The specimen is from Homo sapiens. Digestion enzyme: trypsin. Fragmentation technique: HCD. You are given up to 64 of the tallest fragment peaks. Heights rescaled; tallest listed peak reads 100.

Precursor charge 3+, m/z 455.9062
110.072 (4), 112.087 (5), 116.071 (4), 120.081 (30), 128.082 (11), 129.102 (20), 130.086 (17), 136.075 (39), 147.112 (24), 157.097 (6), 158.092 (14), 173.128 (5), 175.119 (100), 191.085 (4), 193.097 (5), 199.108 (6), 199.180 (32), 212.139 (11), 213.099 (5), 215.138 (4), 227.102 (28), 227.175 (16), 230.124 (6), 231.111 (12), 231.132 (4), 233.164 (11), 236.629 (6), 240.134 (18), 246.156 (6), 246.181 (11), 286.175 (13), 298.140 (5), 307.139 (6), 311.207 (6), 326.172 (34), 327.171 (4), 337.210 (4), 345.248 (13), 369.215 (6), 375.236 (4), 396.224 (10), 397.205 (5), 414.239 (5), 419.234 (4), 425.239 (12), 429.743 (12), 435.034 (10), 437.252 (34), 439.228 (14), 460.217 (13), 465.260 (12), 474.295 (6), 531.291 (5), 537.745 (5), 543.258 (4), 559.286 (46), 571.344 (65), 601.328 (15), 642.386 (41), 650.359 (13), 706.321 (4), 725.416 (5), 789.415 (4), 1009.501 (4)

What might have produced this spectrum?
VGTVGYM(ox)APEVVK
Confidence in the match: 99%

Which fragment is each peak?
129.102 [a2]; 130.086 [y1-NH3]; 136.075 [imm Y]; 147.112 [y1]; 157.097 [b2]; 173.128 [y3^2+]; 240.134 [b3-H2O]; 246.181 [y2]; 286.175 [y5^2+]; 298.140 [int. APE]; 326.172 [int. PEV]; 345.248 [y3]; 396.224 [b5-H2O]; 397.205 [int. APEV]; 425.239 [int. PEVV]; 474.295 [y4]; 559.286 [b6-H2O]; 571.344 [y5]; 642.386 [y6]; 706.321 [b7-H2O]; 725.416 [y7-CH4SO]; 789.415 [y7]; 1009.501 [y9]